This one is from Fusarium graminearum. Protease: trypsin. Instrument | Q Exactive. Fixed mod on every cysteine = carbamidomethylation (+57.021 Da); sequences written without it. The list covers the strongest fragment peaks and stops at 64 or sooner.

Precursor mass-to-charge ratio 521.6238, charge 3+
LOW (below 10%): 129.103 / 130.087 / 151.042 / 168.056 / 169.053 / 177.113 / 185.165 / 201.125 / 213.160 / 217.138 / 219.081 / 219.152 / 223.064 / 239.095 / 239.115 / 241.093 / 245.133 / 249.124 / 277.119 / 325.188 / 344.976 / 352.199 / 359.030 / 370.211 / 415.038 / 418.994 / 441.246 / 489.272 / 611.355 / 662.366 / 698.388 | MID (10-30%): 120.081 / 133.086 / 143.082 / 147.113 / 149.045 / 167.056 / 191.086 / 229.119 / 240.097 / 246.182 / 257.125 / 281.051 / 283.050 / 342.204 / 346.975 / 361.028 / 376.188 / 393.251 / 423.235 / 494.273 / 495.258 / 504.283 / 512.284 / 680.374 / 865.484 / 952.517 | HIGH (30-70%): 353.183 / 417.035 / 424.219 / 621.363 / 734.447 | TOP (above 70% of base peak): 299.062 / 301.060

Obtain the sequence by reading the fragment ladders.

Precursor record: m/z 521.6238 | charge 3+ | neutral mass 1561.850 Da.

In the y series, reading runs from the C-terminus and begins at water plus a proton (19.018):
y1 147.113: +128.095 = K
y2 246.182: +99.069 = V
y3 393.251: +147.069 = F
y5 621.363: +228.112 = a gap, perhaps D + L/I, or E + V, or M + P
y6 734.447: +113.084 = L/I
y7 865.484: +131.037 = M
y8 952.517: +87.033 = S
Interval from the last y ion to the full peptide (MH+): 610.34 = an unresolved gap

Series: b; read from: N-terminus; start: a proton (1.007):
b2 257.125: +256.118 = perhaps Q + Q
b3 370.211: +113.086 = L/I
b4 441.246: +71.035 = A
b5 512.284: +71.038 = A
b6 611.355: +99.071 = V
b7 698.388: +87.033 = S

So far the sequence reads {256.118}LAAVSML{228.112}FVK, with masses in place of the unread parts. Each L may be isoleucine.

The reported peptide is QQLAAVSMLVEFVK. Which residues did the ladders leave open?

QQ accounts for the 256.118 gap (calc. 256.117).
VE accounts for the 228.112 gap (calc. 228.111).
Its calculated mass is 1561.854 Da, and the precursor gives 1561.850.

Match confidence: confident, 99%
Peak identities: 621.363 [y5], 734.447 [y6], 353.183 [b3-17], 424.219 [b4-17], 376.188 [internal VEF], 393.251 [y3], 495.258 [b5-17], 246.182 [y2], 229.119 [internal VE], 512.284 [b5], 494.273 [b5-18], 147.113 [y1], 143.082 [internal AA], 240.097 [b2-17], 342.204 [internal LVE], 865.484 [y7], 257.125 [b2], 680.374 [b7-18], 423.235 [b4-18], 191.086 [internal SM-28], 120.081 [immonium F], 952.517 [y8], 504.283 [y4-18], 213.160 [internal LV], 219.081 [internal SM], 130.087 [y1-17], 489.272 [internal LVEF], 441.246 [b4], 277.119 [internal EF], 370.211 [b3], 611.355 [b6], 129.103 [y1-18], 239.115 [b2-18], 185.165 [internal LV-28], 217.138 [internal ML-28], 698.388 [b7], 352.199 [b3-18], 201.125 [internal VE-28], 249.124 [internal EF-28], 245.133 [internal ML]